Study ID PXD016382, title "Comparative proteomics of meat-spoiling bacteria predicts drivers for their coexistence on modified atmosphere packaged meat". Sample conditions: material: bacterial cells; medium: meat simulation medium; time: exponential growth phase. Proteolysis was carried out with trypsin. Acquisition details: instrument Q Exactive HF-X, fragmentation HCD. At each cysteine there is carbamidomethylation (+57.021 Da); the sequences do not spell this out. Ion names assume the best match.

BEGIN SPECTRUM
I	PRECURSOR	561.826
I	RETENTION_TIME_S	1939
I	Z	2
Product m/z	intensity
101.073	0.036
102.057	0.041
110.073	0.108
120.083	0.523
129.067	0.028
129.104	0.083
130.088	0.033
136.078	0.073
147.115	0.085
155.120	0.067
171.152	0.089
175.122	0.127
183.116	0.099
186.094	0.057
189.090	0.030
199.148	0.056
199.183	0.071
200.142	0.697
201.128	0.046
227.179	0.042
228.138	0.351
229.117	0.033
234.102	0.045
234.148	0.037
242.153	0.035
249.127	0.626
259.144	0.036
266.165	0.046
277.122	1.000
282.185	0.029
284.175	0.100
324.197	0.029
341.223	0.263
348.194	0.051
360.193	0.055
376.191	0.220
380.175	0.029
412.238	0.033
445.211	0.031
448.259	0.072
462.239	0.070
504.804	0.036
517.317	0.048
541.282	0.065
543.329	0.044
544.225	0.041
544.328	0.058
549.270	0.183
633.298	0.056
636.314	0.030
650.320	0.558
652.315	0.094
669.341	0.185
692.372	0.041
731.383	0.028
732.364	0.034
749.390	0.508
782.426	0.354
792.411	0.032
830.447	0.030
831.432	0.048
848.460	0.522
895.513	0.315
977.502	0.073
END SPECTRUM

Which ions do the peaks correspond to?
147.115 (y(1) +K) | 284.175 (y(2) +H) | 412.238 (y(3) +Q) | 541.282 (y(4) +E) | 669.341 (y(5) +Q) | 782.426 (y(6) +I) | 895.513 (y(7) +L) | 448.259 (y(7)^2) | 504.804 (y(8)^2 +L) | 228.138 (b(2) +NL) | 341.223 (b(3) +L) | 129.104 (y(1)-H2O) | 130.088 (y(1)-NH3) | 266.165 (y(2)-H2O) | 652.315 (y(5)-NH3) | 324.197 (b(3)-NH3) | 200.142 (a(2)) | 101.073 (Q immonium) | 102.057 (E immonium) | 110.073 (H immonium)

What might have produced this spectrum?
NLLIQEQHK
Confidence: almost certain
Not ruled out: nothing close
Likely interfering peptide: FEVVTSNNSK [z=2] - 234.148 (y(2)) | 277.122 (b(2)) | 348.194 (y(3)) | 376.191 (b(3)) | 462.239 (y(4)) | 549.270 (y(5)) | 650.320 (y(6)) | 749.390 (y(7)) | 848.460 (y(8)) | 977.502 (y(9))